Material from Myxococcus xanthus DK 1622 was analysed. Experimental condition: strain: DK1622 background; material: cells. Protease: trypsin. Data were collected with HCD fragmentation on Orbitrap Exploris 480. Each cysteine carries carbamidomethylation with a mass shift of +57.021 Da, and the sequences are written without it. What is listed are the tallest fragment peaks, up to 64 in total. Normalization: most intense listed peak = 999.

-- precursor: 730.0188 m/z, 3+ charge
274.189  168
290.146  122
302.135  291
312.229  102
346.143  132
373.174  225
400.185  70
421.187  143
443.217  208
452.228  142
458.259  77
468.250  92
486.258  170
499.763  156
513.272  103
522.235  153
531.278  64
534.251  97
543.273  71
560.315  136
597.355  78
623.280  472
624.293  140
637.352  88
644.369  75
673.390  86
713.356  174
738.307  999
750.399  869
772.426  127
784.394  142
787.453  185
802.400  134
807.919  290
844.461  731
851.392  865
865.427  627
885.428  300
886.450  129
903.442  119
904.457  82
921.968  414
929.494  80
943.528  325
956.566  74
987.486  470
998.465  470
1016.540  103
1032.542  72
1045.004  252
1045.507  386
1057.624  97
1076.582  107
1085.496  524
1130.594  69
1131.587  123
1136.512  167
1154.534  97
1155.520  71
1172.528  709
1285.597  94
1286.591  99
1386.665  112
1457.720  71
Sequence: TAEALSSAATLSSFLDTTMDR - 0.99
Calculated monoisotopic mass: 2187.0365 Da
Precursor mass error: -0.9 ppm
Share of listed intensity explained: 48%
Bond coverage: 15 of 20
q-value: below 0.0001
Order not fixed by the main ion series: T1-E3, S6-A8, D20-R21
Matched peaks:
  738.307 y6
  851.392 y7
  1172.528 y10
  1085.496 y9
  623.280 y5
  998.465 y8
  885.428 b10-18
  302.135 b3
  373.174 b4
  713.356 b8-18
  486.258 b5
  522.235 y4
  421.187 y3
  784.394 b9-18
  802.400 b9
  290.146 y2
  903.442 b10
  1386.665 y12
  1016.540 b11
  1286.591 y11 isotope
  534.251 y9-18^2+
  1154.534 y10-18
  1285.597 y11
  468.250 b5-18
  458.259 a5
  1457.720 y13
  1155.520 y10-17
Likely interfering peptide: VIVVDAPSWYIVGGGIANVTR (3+), giving b3 312.229, y5 560.315, y9 844.461, y10 943.528, b10 1130.594